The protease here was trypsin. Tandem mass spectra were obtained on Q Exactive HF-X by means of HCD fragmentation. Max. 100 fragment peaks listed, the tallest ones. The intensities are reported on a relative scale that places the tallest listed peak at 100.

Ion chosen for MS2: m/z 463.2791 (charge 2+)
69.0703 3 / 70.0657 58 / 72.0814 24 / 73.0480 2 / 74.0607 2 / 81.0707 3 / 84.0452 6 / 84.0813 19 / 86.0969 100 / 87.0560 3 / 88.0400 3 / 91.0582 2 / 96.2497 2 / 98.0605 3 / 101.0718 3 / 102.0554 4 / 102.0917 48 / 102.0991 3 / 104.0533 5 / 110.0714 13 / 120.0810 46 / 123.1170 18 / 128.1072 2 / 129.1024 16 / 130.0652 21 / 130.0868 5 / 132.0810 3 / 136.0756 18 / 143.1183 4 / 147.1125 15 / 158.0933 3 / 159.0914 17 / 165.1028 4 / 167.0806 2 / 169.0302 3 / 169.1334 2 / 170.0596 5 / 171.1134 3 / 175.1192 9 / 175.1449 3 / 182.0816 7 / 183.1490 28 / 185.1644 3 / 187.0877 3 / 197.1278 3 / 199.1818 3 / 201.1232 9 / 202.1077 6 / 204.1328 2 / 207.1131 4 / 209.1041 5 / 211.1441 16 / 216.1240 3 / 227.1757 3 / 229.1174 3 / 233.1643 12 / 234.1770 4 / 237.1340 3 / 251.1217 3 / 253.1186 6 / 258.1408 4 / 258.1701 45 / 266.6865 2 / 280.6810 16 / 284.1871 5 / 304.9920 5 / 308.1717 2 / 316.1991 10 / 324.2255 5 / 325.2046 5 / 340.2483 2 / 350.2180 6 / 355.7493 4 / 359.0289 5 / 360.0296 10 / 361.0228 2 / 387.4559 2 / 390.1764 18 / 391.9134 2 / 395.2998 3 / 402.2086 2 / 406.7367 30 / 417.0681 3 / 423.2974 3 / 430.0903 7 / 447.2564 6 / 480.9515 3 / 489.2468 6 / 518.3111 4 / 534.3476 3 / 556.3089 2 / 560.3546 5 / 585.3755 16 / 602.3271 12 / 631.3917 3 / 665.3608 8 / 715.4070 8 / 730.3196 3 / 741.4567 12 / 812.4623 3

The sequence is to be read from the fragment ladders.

From precursor m/z 463.2791 and charge 2+, the neutral mass comes to 924.544 Da.

The y ions, taken from the C-terminus, build up from water plus a proton (19.018):
y1 182.0816: +163.0638 = Y
y2 253.1186: +71.0370 = A
y3 390.1764: +137.0578 = H
y4 489.2468: +99.0704 = V
y5 602.3271: +113.0803 = L/I
y6 715.4070: +113.0799 = L/I
y7 812.4623: +97.0553 = P
Gap between the last y ion and the whole peptide (MH+): 113.09 = L/I

b ions read from the N-terminal end; the starting point is a proton (1.007):
b2 211.1441: +210.1368 = tentatively L/I + P, order unknown
b3 324.2255: +113.0814 = L/I

The match is LPLLVHAY (calculated mass 924.543 Da). These steps cannot tell L from I.

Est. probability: 99%
Peak identities: Imm-L/I 86.0969; Imm-P 70.0657; y(7)^2 406.7367; a(2) 183.1490; Imm-V 72.0814; Imm-Y 136.0756; y(3) 390.1764; b(2) 211.1441; Imm-H 110.0714; y(5) 602.3271; y(6) 715.4070; y(1) 182.0816; y(4) 489.2468; internal-LVH 350.2180; y(2) 253.1186; internal-PLLVH 560.3546; b(3) 324.2255; y(7) 812.4623; internal-PLLVHA 631.3917; internal-PLLV 423.2974; internal-VHA 308.1717